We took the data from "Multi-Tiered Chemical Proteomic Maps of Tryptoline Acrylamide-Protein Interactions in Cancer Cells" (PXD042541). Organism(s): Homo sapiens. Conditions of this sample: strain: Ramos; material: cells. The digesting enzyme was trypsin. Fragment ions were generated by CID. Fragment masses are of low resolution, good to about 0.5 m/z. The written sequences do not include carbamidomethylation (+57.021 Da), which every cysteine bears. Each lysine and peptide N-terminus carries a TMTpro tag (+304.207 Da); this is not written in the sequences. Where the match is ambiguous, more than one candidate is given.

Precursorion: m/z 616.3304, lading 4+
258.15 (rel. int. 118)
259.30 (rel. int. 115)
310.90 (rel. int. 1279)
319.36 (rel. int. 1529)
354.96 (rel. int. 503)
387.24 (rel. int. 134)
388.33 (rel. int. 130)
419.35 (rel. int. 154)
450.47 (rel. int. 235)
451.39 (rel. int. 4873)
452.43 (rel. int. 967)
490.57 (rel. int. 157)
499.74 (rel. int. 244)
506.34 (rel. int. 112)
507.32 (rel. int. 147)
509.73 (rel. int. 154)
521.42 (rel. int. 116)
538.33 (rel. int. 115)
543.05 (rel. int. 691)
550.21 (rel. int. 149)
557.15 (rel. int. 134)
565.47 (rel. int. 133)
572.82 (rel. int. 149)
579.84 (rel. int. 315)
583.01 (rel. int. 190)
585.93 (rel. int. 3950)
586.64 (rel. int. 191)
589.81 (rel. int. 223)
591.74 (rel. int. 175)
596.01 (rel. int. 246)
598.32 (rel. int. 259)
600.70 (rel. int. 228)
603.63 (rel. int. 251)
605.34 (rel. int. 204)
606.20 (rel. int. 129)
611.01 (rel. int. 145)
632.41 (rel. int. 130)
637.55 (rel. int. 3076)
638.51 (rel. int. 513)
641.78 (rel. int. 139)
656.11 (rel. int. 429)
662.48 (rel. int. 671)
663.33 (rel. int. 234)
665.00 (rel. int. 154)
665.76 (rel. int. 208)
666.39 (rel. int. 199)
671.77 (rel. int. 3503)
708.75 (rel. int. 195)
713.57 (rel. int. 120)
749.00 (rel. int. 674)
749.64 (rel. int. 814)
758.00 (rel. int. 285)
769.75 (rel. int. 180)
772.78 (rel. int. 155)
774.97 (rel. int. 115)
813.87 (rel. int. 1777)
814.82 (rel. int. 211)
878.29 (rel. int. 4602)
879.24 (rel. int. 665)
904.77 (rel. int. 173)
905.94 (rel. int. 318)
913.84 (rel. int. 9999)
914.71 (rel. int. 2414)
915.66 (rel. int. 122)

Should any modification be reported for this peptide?
Negative.

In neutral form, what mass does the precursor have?
Neutral mass: 2461.292 Da; formula: (m/z − 1.00728) × 4.

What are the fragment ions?
y1 +K (451.39) | y2 +W (637.55) | y2(2+) (319.36) | y3(2+) +A (354.96) | b8(2+) (656.11) | b10(2+) +DA (749.00) | b11(2+) +E (813.87) | b12(2+) +E (878.29) | b13(2+) +A (913.84) | y1 13C (452.43) | y2 13C (638.51)

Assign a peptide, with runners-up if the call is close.
DLNWIHVQDAEEAWK [99%]

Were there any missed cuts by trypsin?
Zero.

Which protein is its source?
Kinesin-like protein KIF20A (KIF20A, O95235), residues 343 to 357.